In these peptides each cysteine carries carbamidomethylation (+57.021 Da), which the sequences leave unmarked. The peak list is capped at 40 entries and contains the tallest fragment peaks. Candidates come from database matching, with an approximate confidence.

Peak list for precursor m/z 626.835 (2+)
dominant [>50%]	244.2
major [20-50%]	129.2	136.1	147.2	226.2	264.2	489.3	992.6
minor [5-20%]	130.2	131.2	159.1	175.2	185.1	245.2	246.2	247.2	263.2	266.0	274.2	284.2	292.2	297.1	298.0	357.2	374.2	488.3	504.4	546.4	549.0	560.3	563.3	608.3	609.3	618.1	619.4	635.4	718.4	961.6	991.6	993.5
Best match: QYVDFIKDPK
Estimated confidence: fairly confident, 90%
Mods: none
Formula: C59H89N13O17
Monoisotopic mass: 1251.6499 Da
Matched intensity: 56%
Backbone bonds with an ion: 3 of 9
Taxon: Trypanosoma brucei
Precursor neutral mass: 1251.655 Da
Identified fragments:
y1-H2O	129.2
imm Y	136.1
y1	147.2
y2-H2O	226.2
y2	244.2
a2	264.2
b2-H2O	274.2
b2	292.2
b3-NH3 or y6²⁺	374.2
b4-H2O	488.3
b4-NH3	489.3
prec-H2O²⁺	618.1
b5-H2O	635.4
y8	961.6
b8-H2O	991.6
b8-NH3	992.6
b8-NH3 isotope	993.5

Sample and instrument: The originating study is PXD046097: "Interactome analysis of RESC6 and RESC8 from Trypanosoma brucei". Origin (species): Trypanosoma brucei. The proteins had been digested by trypsin. Instrument = Orbitrap Fusion Lumos; fragmentation = HCD. MS2 resolution: low (0.5 m/z tolerance).